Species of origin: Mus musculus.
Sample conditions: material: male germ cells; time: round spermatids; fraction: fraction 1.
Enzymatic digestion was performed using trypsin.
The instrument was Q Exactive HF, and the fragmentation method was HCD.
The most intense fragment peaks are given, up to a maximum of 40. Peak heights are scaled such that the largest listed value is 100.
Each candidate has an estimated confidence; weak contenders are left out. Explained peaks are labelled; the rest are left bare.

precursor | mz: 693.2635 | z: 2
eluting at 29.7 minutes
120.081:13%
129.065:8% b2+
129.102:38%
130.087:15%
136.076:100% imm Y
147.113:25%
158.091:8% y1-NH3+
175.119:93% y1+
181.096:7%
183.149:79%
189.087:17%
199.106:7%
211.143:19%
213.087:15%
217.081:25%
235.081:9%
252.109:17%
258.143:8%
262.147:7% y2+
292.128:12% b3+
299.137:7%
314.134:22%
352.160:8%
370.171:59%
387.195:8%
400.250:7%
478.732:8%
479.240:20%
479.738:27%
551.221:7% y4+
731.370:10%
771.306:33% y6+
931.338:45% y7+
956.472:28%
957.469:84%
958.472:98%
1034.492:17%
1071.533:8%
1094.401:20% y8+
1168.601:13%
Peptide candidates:
- AGYYC(+57.02)GYC(+57.02)ESR, 99%
Molecular formula: C58H80N16O20S2
Calculated monoisotopic mass: 1384.5176 Da
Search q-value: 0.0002
Protein match: Isoform ATE1-3 of Arginyl-tRNA--protein transferase 1 (Ate1, Q9Z2A5-3)
Location: 12-22
Species: Mus musculus
Residues the ladder does not order: A1-G2, G6-Y7, C8-E9